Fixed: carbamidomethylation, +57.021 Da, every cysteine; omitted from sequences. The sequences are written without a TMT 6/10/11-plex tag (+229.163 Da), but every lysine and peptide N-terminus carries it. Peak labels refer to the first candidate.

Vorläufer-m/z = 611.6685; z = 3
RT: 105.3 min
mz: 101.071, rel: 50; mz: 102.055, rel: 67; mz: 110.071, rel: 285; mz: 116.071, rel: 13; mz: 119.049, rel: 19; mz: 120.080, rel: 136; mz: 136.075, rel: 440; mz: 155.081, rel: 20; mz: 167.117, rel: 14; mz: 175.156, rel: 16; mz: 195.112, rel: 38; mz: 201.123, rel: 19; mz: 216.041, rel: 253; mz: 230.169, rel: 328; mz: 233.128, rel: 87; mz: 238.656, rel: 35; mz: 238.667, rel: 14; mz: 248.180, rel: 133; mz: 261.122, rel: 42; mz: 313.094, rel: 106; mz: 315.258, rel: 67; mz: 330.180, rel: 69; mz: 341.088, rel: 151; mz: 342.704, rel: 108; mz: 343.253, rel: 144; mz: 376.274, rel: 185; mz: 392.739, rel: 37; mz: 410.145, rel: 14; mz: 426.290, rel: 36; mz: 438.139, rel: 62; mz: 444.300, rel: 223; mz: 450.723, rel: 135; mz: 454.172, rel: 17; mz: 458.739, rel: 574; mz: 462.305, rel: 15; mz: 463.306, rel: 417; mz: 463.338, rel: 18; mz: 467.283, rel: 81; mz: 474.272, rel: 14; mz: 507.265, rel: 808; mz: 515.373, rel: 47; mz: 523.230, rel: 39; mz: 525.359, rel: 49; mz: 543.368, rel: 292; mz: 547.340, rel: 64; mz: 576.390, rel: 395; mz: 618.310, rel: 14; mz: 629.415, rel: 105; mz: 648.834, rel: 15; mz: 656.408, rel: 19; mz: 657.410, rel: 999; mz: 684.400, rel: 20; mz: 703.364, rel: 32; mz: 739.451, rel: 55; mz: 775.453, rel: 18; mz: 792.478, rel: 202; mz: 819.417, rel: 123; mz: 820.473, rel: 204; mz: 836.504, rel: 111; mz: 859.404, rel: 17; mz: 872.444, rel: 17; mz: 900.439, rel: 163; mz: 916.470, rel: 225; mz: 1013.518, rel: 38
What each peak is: 136.075 (immonium Y) | 167.117 (internal PP-CO) | 195.112 (internal PP) | 201.123 (internal TV) | 216.041 (immonium Y(ph)) | 230.169 (cleaved tag) | 233.128 (internal YP-CO) | 261.122 (internal YP) | 313.094 (internal PY(ph)-CO) | 315.258 (a1) | 341.088 (internal PY(ph)) | 343.253 (b1) | 376.274 (y1) | 426.290 (b2-H2O) | 438.139 (internal PPY(ph)) | 444.300 (b2) | 454.172 (internal PY(ph)I) | 458.739 (y5++) | 463.306 (y2) | 507.265 (y6++) | 515.373 (a3) | 525.359 (b3-H2O) | 543.368 (b3) | 576.390 (y3) | 629.415 (a4) | 657.410 (b4) | 792.478 (a5) | 819.417 (y4) | 820.473 (b5) | 916.470 (y5) | 1013.518 (y6)
Plausible peptides: {"ITVNYPPY(ph)ISK": "90%", "ITVNY(ph)PPYISK": "5%"}
Positional isomers that this scan does not fully resolve.
Explained intensity: 78% | Bonds covered: 10 of 10 | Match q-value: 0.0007 | Species: Mus musculus | Observed mass: 1831.984 Da | Order taken from the database: none

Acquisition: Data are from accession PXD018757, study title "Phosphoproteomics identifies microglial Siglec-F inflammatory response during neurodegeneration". The sample was sourced from Mus musculus. Protease: trypsin. Fragmentation by HCD.